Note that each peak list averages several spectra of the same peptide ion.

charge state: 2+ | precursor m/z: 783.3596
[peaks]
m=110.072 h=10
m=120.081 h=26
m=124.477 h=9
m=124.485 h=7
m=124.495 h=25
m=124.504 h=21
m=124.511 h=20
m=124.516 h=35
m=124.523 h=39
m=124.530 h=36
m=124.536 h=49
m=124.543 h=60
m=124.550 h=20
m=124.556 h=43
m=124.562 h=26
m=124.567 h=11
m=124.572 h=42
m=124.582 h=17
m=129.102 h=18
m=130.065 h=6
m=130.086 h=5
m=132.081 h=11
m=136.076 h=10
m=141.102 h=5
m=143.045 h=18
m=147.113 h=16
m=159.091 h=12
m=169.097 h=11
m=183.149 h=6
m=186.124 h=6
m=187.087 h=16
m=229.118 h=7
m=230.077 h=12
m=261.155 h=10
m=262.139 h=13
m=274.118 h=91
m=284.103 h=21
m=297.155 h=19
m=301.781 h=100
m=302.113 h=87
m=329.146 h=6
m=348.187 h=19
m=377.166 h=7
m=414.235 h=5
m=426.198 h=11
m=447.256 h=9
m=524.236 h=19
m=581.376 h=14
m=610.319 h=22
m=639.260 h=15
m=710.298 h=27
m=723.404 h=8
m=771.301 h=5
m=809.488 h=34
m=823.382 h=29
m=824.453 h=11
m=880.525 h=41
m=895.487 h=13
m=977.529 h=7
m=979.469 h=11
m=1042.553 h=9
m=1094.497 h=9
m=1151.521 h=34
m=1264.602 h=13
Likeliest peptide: DWLGDGVIADFDDK
Estimated confidence: high, 99%
Calculated monoisotopic mass: 1564.7046 Da; Bond coverage: 11 of 13; From protein: Xylose operon regulatory protein (xylR, P0ACI3); Location: 54-67; Protein's organism: Escherichia coli; Order taken from the database: D1-W2, G6-V7
Assignments: 120.08 Imm-F, 129.10 y1-H2O+, 130.09 y1-NH3+, 147.11 y1+, 159.09 Imm-W, 230.08 int(GDG), 262.14 y2+, 274.12 a2+, 284.10 b2-H2O+, 302.11 b2+, 329.15 int(GDGV), 377.17 y3+, 524.24 y4+, 639.26 y5+, 710.30 y6+, 823.38 y7+, 979.47 y9+, 1094.50 y10+, 1151.52 y11+, 1264.60 y12+

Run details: Source species: Escherichia coli. Ions fragmented via HCD.